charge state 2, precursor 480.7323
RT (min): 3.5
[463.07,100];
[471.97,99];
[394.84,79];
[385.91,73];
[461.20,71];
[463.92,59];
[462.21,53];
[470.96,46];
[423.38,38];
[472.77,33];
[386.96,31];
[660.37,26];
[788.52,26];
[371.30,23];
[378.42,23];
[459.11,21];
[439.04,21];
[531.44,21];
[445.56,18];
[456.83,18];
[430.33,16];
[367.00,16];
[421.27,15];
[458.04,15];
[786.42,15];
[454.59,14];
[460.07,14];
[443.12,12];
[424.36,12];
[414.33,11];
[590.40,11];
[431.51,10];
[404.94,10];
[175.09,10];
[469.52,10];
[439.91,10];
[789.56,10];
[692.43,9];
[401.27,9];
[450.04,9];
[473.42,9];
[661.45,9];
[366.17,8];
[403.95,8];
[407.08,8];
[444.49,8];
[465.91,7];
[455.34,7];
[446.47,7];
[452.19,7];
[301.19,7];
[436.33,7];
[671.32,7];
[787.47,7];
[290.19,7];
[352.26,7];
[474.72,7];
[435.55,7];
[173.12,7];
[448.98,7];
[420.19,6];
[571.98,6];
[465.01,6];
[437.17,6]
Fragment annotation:
| m/z | ion |
|---|---|
| 471.97 | precursor-H2O 2+ |
| 394.84 | y6 2+ |
| 660.37 | y5 |
| 788.52 | y6 |
| 371.30 | y3 |
| 531.44 | y4 |
| 430.33 | b4 |
| 786.42 | b7 |
| 590.40 | b5 |
| 175.09 | y1 |
| 789.56 | y6 13C |
| 661.45 | y5 13C |
| 301.19 | b3 |
| 787.47 | b7 13C |
| 173.12 | b2 |
Best hit: TAQEC(+57.02)PVR
P(correct): 95%
Chemical formula: C38H65N13O14S | Intensity explained: 28% | Bond coverage: 5 of 7 | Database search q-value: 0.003 | Protein: Protein WWC2 (Wwc2, Q6NXJ0) | Location: 1052-1059 | Taxon: Mus musculus | Neutral mass: 959.450 Da | Residues whose order the peaks leave open: T1-A2, P6-V7

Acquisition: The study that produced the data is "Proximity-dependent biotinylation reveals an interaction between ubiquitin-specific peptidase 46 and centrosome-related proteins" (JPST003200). Sampled organism(s): Mus musculus. The study maps the protein neighbourhood of the deubiquitinase USP46 by proximity-dependent biotinylation (BioID). Neuro2a cells with a knock-in of wild-type or ΔK92 USP46 fused to the BirA(R118G) biotin ligase were treated with biotin. Biotinylated proteins were pulled down with streptavidin and compared with those from intact Neuro2a cells. Digested with trypsin. The fragment scans are low resolution (about ±0.5 m/z).